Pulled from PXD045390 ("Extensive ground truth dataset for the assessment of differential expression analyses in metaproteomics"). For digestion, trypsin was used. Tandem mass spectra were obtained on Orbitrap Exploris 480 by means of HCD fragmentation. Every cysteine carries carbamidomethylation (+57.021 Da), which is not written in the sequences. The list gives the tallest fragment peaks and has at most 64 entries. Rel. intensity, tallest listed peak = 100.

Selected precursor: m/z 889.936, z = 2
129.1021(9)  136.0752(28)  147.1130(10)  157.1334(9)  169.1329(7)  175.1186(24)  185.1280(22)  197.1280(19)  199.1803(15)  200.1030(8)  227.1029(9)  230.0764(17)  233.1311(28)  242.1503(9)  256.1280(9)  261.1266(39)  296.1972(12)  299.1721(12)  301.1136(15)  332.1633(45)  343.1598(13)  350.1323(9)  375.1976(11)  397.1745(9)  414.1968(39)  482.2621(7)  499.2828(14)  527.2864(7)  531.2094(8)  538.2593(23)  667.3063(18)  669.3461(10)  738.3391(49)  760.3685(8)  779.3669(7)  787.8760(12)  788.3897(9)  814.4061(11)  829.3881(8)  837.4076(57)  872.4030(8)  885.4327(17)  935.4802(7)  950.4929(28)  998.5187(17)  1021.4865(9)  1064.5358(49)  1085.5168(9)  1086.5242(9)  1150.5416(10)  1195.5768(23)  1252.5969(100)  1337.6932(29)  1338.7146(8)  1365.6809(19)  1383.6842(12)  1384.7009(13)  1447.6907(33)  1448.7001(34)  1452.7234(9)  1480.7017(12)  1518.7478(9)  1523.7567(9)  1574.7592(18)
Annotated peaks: {"imm. Y": 136.0752, "a2": 157.1334, "y1": 175.1186, "b2": 185.1280, "int(ND)": 230.0764, "b3": 299.1721, "int(AND)": 301.1136, "int(NDL)": 343.1598, "y3": 375.1976, "b4-NH3": 397.1745, "b4": 414.1968, "a5": 499.2828, "b5": 527.2864, "y4": 538.2593, "y5": 667.3063, "y6": 738.3391, "b8": 829.3881, "y7": 837.4076, "y8": 950.4929, "y9": 1064.5358, "y10": 1195.5768, "y11": 1252.5969, "y12": 1365.6809, "y13": 1480.7017}
Potential peptides: {"LANDLGMNIVAEYAER": "99%"}
Modified residues: none
Share of listed intensity explained: 52%
Residues the ladder does not order: L1-A2, A14-E15